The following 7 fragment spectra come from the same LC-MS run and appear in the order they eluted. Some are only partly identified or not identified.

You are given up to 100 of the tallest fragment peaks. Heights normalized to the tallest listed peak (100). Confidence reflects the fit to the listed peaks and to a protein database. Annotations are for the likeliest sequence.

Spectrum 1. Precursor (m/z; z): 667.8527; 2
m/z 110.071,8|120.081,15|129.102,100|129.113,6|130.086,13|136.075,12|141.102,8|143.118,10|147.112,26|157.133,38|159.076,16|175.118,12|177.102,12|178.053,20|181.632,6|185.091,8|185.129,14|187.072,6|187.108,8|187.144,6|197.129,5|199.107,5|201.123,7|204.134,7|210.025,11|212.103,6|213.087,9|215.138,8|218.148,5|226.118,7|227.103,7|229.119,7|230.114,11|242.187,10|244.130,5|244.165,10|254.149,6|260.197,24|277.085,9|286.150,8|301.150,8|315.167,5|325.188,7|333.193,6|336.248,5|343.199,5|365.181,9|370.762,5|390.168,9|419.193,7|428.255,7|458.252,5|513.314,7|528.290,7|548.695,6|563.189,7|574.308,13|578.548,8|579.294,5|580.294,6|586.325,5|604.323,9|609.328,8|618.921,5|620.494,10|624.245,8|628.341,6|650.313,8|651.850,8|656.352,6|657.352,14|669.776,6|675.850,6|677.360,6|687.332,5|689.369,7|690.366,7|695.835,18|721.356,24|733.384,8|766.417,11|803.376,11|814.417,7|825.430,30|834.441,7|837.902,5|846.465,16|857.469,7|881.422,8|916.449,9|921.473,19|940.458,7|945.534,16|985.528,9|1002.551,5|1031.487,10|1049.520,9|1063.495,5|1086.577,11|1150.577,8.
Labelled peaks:
| m/z | ion |
|---|---|
| 129.102 | y1-H2O |
| 130.086 | y1-NH3 |
| 147.112 | y1 |
| 157.133 | a2 |
| 185.129 | b2 |
| 201.123 | y2-NH3 |
| 218.148 | y2 |
| 325.188 | b4-H2O |
| 343.199 | b4 |
| 365.181 | y3 |
| 650.313 | y5 |
| 657.352 | y6-CH4SO |
| 721.356 | y6 |
| 834.441 | y7 |
| 857.469 | y8-CH4SO |
| 921.473 | y8 |
| 985.528 | y10-CH4SO |
| 1049.520 | y10 |
| 1086.577 | y11-CH4SO |
| 1150.577 | y11 |
Suggested sequence: AITGASLAD[Carbamidomethyl]IM[Oxidation]AK (prob. 75%); else another sequence or form (prob. 25%)
Neutral mass: 1333.691 Da

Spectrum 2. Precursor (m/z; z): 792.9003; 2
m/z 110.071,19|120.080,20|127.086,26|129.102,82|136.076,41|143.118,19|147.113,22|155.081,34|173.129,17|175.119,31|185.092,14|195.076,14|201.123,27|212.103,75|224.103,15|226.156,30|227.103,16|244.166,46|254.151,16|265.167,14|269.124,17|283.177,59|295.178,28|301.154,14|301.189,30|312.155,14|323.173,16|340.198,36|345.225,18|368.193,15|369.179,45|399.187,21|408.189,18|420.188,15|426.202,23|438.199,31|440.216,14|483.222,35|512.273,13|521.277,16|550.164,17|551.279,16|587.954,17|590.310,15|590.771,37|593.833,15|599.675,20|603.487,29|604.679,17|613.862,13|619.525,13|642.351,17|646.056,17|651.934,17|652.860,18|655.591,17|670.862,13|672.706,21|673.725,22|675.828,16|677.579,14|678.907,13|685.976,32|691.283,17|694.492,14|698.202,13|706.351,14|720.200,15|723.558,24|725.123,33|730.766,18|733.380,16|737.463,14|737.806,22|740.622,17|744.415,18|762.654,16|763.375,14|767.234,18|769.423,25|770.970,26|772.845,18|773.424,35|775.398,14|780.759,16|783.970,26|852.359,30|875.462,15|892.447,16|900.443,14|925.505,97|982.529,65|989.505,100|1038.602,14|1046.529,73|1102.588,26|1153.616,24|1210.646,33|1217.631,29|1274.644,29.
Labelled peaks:
| m/z | ion |
|---|---|
| 129.102 | y1-H2O |
| 147.113 | y1 |
| 212.103 | b2 |
| 226.156 | y2-H2O |
| 244.166 | y2 |
| 269.124 | b3 |
| 340.198 | a4 |
| 368.193 | b4 |
| 483.222 | b5 |
| 642.351 | y6-CH4SO |
| 706.351 | y6 |
| 892.447 | y8 |
| 925.505 | y9-CH4SO |
| 989.505 | y9 |
| 1102.588 | y10 |
| 1153.616 | y11-CH4SO |
| 1217.631 | y11 |
Suggested sequence: [Carbamidomethyl]-GPGVDLPSVDLSM[Oxidation]PK (prob. 65%); else another sequence or form (prob. 35%)
Neutral mass: 1583.786 Da

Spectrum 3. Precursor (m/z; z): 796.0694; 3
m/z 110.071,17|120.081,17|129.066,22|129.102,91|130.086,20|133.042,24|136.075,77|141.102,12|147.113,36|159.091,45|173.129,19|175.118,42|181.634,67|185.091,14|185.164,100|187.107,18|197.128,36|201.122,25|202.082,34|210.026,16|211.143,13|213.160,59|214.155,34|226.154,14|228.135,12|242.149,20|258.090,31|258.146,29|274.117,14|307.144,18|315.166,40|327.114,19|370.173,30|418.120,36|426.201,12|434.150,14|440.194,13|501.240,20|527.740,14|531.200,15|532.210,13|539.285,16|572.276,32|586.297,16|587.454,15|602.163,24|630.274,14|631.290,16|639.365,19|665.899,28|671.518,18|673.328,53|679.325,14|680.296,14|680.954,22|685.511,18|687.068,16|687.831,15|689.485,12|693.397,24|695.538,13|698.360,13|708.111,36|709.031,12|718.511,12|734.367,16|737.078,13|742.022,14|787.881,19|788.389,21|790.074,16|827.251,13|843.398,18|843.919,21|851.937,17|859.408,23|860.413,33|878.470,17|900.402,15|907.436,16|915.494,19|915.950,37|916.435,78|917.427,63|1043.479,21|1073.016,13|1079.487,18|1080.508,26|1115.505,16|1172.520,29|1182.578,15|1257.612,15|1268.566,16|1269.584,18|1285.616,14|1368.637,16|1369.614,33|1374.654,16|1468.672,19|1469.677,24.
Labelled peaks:
| m/z | ion |
|---|---|
| 129.102 | y1-H2O |
| 130.086 | y1-NH3 |
| 147.113 | y1 |
| 214.155 | a2 |
| 242.149 | b2 |
| 426.201 | b4-NH3 |
| 539.285 | b5-NH3 |
| 679.325 | y12-NH3²⁺ |
| 687.831 | y12²⁺ |
| 787.881 | y14²⁺ |
| 788.389 | y14²⁺+i |
| 790.074 | prec-H2O³⁺ |
| 843.398 | y15-NH3²⁺ |
| 907.436 | y16-NH3²⁺ |
| 915.494 | y8 |
| 915.950 | y16²⁺ |
| 1073.016 | y19²⁺ |
| 1285.616 | b12 |
| 1374.654 | y12 |
Suggested sequence: QISNLQQSISDAE[Carbamidomethyl]QRGENALK (prob. 20%); else QISNLQQSISD[Carbamidomethyl]AEQRGENALK (prob. 15%); else another sequence or form (prob. 65%)
Neutral mass: 2385.186 Da

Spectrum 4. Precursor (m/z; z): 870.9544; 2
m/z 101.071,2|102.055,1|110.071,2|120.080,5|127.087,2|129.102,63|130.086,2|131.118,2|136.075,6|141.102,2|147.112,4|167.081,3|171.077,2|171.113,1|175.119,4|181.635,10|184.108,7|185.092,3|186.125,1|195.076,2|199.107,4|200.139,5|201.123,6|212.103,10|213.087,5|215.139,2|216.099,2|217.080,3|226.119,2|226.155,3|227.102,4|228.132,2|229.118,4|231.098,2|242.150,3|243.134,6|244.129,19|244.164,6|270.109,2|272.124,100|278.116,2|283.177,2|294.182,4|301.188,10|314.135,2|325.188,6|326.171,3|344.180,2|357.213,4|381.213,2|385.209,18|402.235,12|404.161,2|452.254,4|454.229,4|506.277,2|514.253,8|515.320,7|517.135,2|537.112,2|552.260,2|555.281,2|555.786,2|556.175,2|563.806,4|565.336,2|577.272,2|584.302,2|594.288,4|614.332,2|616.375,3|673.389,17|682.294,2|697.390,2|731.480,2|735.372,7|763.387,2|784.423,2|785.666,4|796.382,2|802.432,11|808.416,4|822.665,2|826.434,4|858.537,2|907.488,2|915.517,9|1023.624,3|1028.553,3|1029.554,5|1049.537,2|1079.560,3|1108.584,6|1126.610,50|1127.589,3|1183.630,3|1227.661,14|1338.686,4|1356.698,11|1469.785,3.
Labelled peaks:
| m/z | ion |
|---|---|
| 102.055 | imm(E) |
| 129.102 | a1 |
| 130.086 | y1-NH3 |
| 147.112 | y1 |
| 171.113 | TP-CO internal |
| 184.108 | PN-CO internal |
| 199.107 | TP internal |
| 201.123 | DI-CO internal |
| 212.103 | PN internal |
| 213.087 | ET-H2O internal |
| 215.139 | TL internal |
| 226.155 | y2-H2O |
| 229.118 | DI internal |
| 231.098 | ET internal |
| 243.134 | IE internal |
| 244.129 | a2 |
| 244.164 | y2 |
| 272.124 | b2 |
| 283.177 | y3-H2O |
| 301.188 | y3 |
| 325.188 | PNL internal |
| 326.171 | IET-H2O internal |
| 344.180 | IET internal |
| 357.213 | a3 |
| 385.209 | b3 |
| 402.235 | y4 |
| 454.229 | PNLE internal |
| 506.277 | y10-H2O²⁺ |
| 514.253 | b4 |
| 515.320 | y5 |
| 563.806 | y11²⁺ |
| 614.332 | y12²⁺ |
| 616.375 | y6 |
| 673.389 | y7 |
| 784.423 | y8-H2O |
| 802.432 | y8 |
| 915.517 | y9 |
| 1029.554 | y10 |
| 1126.610 | y11 |
| 1227.661 | y12 |
| 1338.686 | y13-H2O |
| 1356.698 | y13 |
| 1469.785 | y14 |
Suggested sequence: [Carbamidomethyl]-VDIETPNLEGTLTGPK (prob. 55%); else VD[Carbamidomethyl]IETPNLEGTLTGPK (prob. 15%); else another sequence or form (prob. 30%)
Neutral mass: 1739.894 Da

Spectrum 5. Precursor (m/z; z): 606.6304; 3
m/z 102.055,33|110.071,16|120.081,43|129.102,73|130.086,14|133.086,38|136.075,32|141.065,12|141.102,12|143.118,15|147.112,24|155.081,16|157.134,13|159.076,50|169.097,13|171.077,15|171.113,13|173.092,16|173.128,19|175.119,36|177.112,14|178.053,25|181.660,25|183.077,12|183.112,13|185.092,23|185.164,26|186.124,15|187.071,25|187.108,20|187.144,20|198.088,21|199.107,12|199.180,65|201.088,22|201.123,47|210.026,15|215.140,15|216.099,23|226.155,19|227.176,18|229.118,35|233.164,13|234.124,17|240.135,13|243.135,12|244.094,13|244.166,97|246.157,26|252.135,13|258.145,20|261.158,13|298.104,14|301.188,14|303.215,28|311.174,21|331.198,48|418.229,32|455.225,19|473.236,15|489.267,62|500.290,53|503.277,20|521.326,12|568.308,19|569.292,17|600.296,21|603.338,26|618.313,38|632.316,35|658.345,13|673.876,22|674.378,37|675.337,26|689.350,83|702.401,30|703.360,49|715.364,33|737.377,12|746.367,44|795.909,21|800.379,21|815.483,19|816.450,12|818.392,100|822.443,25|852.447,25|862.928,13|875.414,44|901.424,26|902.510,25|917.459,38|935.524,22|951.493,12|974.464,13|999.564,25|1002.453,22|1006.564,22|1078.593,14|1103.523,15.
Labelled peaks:
| m/z | ion |
|---|---|
| 102.055 | imm(E) |
| 129.102 | y1-H2O |
| 130.086 | y1-NH3 |
| 147.112 | y1 |
| 198.088 | b2-H2O |
| 216.099 | b2 |
| 226.155 | y2-H2O |
| 240.135 | SLG-H2O internal |
| 244.166 | y2 |
| 258.145 | SLG internal |
| 301.188 | a3 |
| 311.174 | b3-H2O |
| 331.198 | y3 |
| 418.229 | y4 |
| 455.225 | b5-H2O |
| 473.236 | b5 |
| 489.267 | y5 |
| 568.308 | b6-H2O |
| 600.296 | y6-H2O |
| 618.313 | y6 |
| 689.350 | y7 |
| 715.364 | b7 |
| 800.379 | y8-H2O |
| 818.392 | y8 |
| 901.424 | b9 |
| 917.459 | y9 |
| 1103.523 | y11 |
Suggested sequence: [Carbamidomethyl]-ASLGSLEGEVEAEASSPK (prob. 55%); else another sequence or form (prob. 45%)
Neutral mass: 1816.869 Da

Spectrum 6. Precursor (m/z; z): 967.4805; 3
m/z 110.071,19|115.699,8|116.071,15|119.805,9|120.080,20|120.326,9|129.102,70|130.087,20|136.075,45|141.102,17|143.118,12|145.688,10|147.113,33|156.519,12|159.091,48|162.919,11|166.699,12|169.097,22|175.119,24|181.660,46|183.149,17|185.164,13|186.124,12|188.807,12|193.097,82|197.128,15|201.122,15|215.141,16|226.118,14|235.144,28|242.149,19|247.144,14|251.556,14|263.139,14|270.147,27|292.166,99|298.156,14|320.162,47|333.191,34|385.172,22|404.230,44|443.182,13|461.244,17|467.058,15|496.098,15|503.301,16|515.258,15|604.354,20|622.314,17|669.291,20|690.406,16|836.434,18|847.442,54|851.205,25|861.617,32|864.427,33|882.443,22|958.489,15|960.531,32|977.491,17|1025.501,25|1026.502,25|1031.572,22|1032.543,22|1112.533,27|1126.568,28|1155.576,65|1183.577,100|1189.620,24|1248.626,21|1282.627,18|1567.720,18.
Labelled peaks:
| m/z | ion |
|---|---|
| 129.102 | y1-H2O |
| 130.087 | y1-NH3 |
| 136.075 | imm(Y) |
| 141.102 | AP-CO internal |
| 147.113 | y1 |
| 159.091 | imm(W) |
| 169.097 | AP internal |
| 193.097 | a1 |
| 197.128 | LT-H2O internal |
| 201.122 | TV internal |
| 215.141 | LT internal |
| 242.149 | ALG internal |
| 270.147 | PAT internal |
| 292.166 | a2 |
| 320.162 | b2 |
| 333.191 | y2 |
| 385.172 | PATD internal |
| 404.230 | y3 |
| 503.301 | y4 |
| 604.354 | y5 |
| 847.442 | y7 |
| 960.531 | y8 |
| 1025.501 | b8 |
| 1026.502 | b8+i |
| 1031.572 | y9 |
| 1112.533 | b9 |
| 1155.576 | y22²⁺ |
| 1183.577 | b10 |
| 1189.620 | y11 |
| 1282.627 | y25-NH3²⁺ |
| 1567.720 | b14 |
Suggested sequence: [Carbamidomethyl]-YVLTGRYDSAPATDGSGTALGWTVAWK (prob. 35%); else YVLTGRYD[Carbamidomethyl]SAPATDGSGTALGWTVAWK (prob. 30%); else another sequence or form (prob. 35%)
Neutral mass: 2899.420 Da

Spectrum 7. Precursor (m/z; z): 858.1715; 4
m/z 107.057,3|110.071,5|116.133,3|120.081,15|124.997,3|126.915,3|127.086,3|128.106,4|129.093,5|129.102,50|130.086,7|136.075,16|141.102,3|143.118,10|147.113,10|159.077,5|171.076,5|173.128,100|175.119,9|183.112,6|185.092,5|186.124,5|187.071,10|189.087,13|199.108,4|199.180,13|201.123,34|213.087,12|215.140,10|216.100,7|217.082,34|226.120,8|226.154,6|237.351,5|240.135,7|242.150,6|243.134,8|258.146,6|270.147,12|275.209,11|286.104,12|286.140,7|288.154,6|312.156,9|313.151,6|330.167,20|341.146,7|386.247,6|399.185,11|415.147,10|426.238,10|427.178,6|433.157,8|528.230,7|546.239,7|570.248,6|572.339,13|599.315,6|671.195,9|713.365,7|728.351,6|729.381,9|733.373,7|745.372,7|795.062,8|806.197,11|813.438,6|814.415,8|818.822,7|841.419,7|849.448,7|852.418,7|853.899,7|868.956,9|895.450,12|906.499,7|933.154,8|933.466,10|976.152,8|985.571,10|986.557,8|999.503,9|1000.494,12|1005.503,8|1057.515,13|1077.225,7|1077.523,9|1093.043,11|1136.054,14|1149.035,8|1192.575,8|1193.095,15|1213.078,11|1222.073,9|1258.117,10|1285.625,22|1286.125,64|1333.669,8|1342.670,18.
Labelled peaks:
| m/z | ion |
|---|---|
| 120.081 | imm(F) |
| 129.102 | y1-H2O |
| 130.086 | y1-NH3 |
| 136.075 | imm(Y) |
| 147.113 | y1 |
| 159.077 | SA internal |
| 171.076 | ST-H2O internal |
| 173.128 | a2 |
| 183.112 | b2-H2O |
| 185.092 | PS internal |
| 187.071 | GE internal |
| 189.087 | ST internal |
| 199.108 | TP internal |
| 201.123 | b2 |
| 215.140 | EL-CO internal |
| 217.082 | SE internal |
| 226.154 | KP internal |
| 240.135 | EK-H2O internal |
| 243.134 | EL internal |
| 258.146 | EK internal |
| 270.147 | b3-H2O |
| 275.209 | y2 |
| 286.140 | PST internal |
| 288.154 | b3 |
| 312.156 | LSE-H2O internal |
| 330.167 | LSE internal |
| 386.247 | y3-H2O |
| 399.185 | b4-H2O |
| 426.238 | PAEK internal |
| 433.157 | SESE internal |
| 572.339 | y5 |
| 728.351 | b7-H2O |
| 841.419 | b8-H2O |
| 853.899 | prec-NH3⁴⁺ |
| 868.956 | y15²⁺ |
| 895.450 | y24³⁺ |
| 933.154 | y25³⁺ |
| 976.152 | y26³⁺ |
| 985.571 | y9 |
| 1057.515 | y18²⁺ |
| 1093.043 | y19²⁺ |
| 1193.095 | y21²⁺ |
| 1286.125 | y23²⁺ |
| 1333.669 | y24-H2O²⁺ |
| 1342.670 | y24²⁺ |
Suggested sequence: SLSESELIGELSADFDRSTYQ[Deamidated]DKPSTPAEKK (prob. 65%); else another sequence or form (prob. 35%)
Neutral mass: 3428.657 Da

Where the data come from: The sample was taken from Mus musculus. Sample conditions: material: keratinocytes; genotype: Cre-inducible TurboID-MAP3K1 transgenic. enzyme=trypsin. Instrument used: Orbitrap Eclipse. Fragmentation used: HCD.